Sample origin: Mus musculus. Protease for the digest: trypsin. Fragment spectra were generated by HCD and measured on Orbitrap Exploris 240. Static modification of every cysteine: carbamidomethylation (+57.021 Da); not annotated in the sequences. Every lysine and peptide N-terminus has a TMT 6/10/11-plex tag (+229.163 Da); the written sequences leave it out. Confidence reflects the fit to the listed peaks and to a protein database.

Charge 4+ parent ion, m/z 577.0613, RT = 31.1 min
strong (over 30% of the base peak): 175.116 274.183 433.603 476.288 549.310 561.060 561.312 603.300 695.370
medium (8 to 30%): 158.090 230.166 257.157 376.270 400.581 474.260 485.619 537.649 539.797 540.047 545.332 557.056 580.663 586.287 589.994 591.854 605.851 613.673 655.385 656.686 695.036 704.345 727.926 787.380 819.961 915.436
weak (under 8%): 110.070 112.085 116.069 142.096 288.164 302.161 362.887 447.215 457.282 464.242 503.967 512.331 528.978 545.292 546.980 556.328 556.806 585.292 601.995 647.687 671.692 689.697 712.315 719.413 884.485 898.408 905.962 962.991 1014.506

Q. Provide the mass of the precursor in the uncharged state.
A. That works out to 2304.216 Da: (m/z − 1.00728) × 4.

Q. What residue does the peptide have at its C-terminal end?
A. The residue is arginine (R).

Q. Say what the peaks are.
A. 112.09 imm. R-17 | 158.09 y1-17 | 175.12 y1 | 230.17 tag ion | 257.16 y2-17 | 274.18 y2 | 302.16 b3^2+ | 447.22 b2 | 474.26 y4 | 485.62 b9^3+ | 512.33 int. PGK | 549.31 b6-17^2+ | 561.06 precursor-64^4+ | 561.31 precursor-64^4+ M+1 | 585.29 y5-18 | 586.29 b3-17 | 603.30 y5 | 605.85 b7-17^2+ | 655.39 b8-17^2+ | 704.35 y6 | 719.41 b9-17^2+ | 727.93 b9^2+ | 787.38 y7-64 | 915.44 y8-64 | 1014.51 y9-64

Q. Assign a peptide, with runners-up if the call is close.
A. GCRPGKIVQM[+15.9949]TEAEVR (0.99)

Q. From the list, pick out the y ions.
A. y1, y2, y4, y5 and y6.

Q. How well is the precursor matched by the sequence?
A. Expected m/z 577.0685; deviation -12.4 ppm.

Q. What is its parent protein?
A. Serine/threonine-protein phosphatase PP1-beta catalytic subunit (Ppp1cb, P62141), residues 20 to 35.

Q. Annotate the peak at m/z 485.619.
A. Assignment for m/z 485.619: b9^3+, i.e. the first 9 residues (GCRPGKIVQ), charge 3+.